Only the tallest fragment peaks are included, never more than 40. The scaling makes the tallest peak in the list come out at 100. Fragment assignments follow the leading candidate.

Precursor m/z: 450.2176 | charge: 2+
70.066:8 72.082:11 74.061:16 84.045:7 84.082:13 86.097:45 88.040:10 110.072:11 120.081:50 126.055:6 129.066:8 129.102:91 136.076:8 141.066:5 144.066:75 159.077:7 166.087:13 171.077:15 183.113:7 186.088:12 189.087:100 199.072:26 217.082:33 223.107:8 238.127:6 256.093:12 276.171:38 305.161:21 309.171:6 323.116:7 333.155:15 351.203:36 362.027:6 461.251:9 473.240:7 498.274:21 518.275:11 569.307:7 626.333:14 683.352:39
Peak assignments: 166.087 -> y_1, 223.107 -> y_2, 351.203 -> y_3, 498.274 -> y_4, 569.307 -> y_5, 626.333 -> y_6, 683.352 -> y_7, 217.082 -> b_2, 199.072 -> b_2-H2O, 256.093 -> b_3-H2O, 88.040 -> a_1, 189.087 -> a_2, 129.066 -> GA internal, 141.066 -> TG-H2O internal, 159.077 -> TG internal, 186.088 -> GGA internal, 276.171 -> FK internal, 333.155 -> GGAF internal, 74.061 -> imm. T, 84.082 -> imm. K-NH3, 120.081 -> imm. F
Peptide call: DTGGAFKGF, probability 0.99
Mods: none | Monoisotopic mass: 898.4185 Da | Intensity explained: 58% | Bond coverage: 7 of 8 | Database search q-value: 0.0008 | Species: Homo sapiens | Measured neutral mass: 898.421 Da

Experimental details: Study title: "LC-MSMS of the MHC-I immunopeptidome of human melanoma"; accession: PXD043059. The biological source of the sample is Homo sapiens. Sample conditions: extract: MHC class I immunoprecipitated peptides. Keep in mind that nobody digested this sample with a protease before measuring it. Mass spectrometer used: orbitrap.